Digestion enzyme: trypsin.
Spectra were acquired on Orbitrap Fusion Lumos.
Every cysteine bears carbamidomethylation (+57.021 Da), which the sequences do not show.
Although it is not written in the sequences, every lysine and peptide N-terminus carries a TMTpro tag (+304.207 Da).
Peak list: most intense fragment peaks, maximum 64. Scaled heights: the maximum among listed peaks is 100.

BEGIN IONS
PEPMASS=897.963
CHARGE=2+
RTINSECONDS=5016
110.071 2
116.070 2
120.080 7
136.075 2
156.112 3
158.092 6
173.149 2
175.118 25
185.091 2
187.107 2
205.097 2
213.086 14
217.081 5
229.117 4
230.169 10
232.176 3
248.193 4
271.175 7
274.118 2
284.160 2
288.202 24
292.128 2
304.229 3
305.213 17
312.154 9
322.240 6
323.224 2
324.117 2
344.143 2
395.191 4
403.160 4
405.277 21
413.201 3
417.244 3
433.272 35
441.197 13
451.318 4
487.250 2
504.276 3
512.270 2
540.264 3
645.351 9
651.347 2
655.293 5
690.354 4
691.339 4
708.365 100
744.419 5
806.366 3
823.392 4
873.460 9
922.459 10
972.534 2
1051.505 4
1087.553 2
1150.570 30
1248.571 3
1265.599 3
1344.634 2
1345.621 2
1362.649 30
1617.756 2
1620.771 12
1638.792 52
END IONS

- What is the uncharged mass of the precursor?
  The calculation (m/z − 1.00728) × 2 returns 1793.911 Da.

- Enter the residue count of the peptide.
  Residue count: 13.

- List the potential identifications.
  QPDVEVDGFSELR
Match confidence: very strong
Runners-up: none found

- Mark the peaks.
  175.118 is y1; 288.202 is y2; 417.244 is y3; 504.276 is y4; 651.347 is y5; 708.365 is y6; 823.392 is y7; 922.459 is y8; 1051.505 is y9; 1150.570 is y10; 1265.599 is y11; 1362.649 is y12; 433.272 is b1; 645.351 is b3; 744.419 is b4; 873.460 is b5; 972.534 is b6; 1087.553 is b7; 158.092 is y1-NH3; 271.175 is y2-NH3; 487.250 is y4-NH3; 690.354 is y6-H2O; 691.339 is y6-NH3; 806.366 is y7-NH3; 1248.571 is y11-NH3; 1344.634 is y12-H2O; 1345.621 is y12-NH3; 405.277 is a1; 185.091 is int PD-CO; 205.097 is int GF; 213.086 is int PD; 217.081 is int SE; 229.117 is int VE; 274.118 is int GFS-H2O; 292.128 is int GFS; 312.154 is int PDV; 344.143 is int DVE; 441.197 is int PDVE; 540.264 is int PDVEV; 655.293 is int PDVEVD; 120.080 is immonium F; 305.213 is whole tag

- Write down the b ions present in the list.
  b1, b3, b4, b5, b6 and b7.

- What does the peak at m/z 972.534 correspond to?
  At m/z 972.534: b6, corresponding to the first 6 residues (QPDVEV), charge 1+.